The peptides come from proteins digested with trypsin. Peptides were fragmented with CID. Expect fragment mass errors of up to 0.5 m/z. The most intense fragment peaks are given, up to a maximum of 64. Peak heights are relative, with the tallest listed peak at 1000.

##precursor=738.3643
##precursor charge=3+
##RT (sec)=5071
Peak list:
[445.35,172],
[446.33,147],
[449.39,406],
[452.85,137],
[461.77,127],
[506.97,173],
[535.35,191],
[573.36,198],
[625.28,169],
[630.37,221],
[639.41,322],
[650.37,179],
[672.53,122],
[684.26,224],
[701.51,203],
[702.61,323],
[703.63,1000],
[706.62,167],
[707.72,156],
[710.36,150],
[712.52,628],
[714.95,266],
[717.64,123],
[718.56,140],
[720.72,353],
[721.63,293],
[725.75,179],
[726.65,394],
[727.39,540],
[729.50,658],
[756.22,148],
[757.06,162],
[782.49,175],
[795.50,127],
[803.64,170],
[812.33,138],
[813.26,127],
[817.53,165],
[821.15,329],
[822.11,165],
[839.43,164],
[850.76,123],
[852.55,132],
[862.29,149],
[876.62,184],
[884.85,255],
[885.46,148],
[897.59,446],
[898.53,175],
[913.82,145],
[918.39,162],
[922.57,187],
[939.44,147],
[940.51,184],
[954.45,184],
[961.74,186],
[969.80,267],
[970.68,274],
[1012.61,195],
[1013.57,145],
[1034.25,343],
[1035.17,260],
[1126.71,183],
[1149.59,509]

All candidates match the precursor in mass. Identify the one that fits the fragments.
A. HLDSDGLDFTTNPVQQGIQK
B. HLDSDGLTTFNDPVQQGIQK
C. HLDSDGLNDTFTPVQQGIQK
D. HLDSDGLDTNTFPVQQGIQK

B, HLDSDGLTTFNDPVQQGIQK. A count of matched b and y ions gives 14 for A, 19 for B, 15 for C and 16 for D.

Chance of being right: 99%
Matched peaks:
m/z 445.35: y4
m/z 449.39: y8^2+
m/z 573.36: y5
m/z 625.28: b6
m/z 701.51: y6
m/z 757.06: b14^2+
m/z 782.49: y7-18
m/z 821.15: b15^2+
m/z 839.43: b8
m/z 897.59: y8
m/z 898.53: y8 13C
m/z 913.82: b17^2+
m/z 922.57: b9-18
m/z 940.51: b9
m/z 1012.61: y9
m/z 1013.57: y9 13C
m/z 1034.25: b19^2+
m/z 1126.71: y10